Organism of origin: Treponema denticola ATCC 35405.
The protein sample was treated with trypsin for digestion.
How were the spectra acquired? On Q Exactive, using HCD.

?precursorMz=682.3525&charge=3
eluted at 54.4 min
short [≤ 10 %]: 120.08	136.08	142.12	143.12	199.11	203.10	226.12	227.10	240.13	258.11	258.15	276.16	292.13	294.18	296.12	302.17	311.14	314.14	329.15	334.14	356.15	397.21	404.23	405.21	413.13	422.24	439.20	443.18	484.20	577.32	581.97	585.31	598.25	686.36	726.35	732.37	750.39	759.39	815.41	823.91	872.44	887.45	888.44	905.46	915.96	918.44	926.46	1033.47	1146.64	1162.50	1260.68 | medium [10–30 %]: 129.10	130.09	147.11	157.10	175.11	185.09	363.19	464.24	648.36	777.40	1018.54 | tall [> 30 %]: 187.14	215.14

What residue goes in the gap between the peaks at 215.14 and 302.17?
Subtraction gives 87.03, which matches the residue mass of serine (S) (87.03).

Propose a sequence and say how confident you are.
TLSPEEQNKIQEALTSEK - 99%

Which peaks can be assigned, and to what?
m/z 129.10: y1-H2O
m/z 130.09: y1-NH3
m/z 147.11: y1
m/z 157.10: int SP-CO
m/z 185.09: int SP
m/z 187.14: a2
m/z 199.11: int PE-CO
m/z 215.14: b2
m/z 227.10: int PE
m/z 258.11: int EQ
m/z 258.15: y2-H2O
m/z 276.16: y2
m/z 296.12: int SPE-H2O
m/z 302.17: b3
m/z 311.14: int QEA-H2O
m/z 314.14: int SPE
m/z 329.15: int QEA
m/z 356.15: int PEE
m/z 363.19: y3
m/z 443.18: int SPEE
m/z 464.24: y4
m/z 484.20: int PEEQ
m/z 577.32: y5
m/z 581.97: y15+++
m/z 598.25: int PEEQN
m/z 648.36: y6
m/z 686.36: y12-NH3++
m/z 726.35: b13-NH3++
m/z 750.39: y13-H2O++
m/z 777.40: y7
m/z 823.91: y14++
m/z 872.44: y15++
m/z 887.45: y8-H2O
m/z 888.44: y8-NH3
m/z 905.46: y8
m/z 915.96: y16++
m/z 1018.54: y9
m/z 1146.64: y10
m/z 1260.68: y11
Likely co-fragmented peptide: TTEDGEFYQFK/2 at m/z 682.80, with b2 203.10, y2 294.18, y3 422.24, y4 585.31, y5 732.37, y7 918.44, y9 1162.50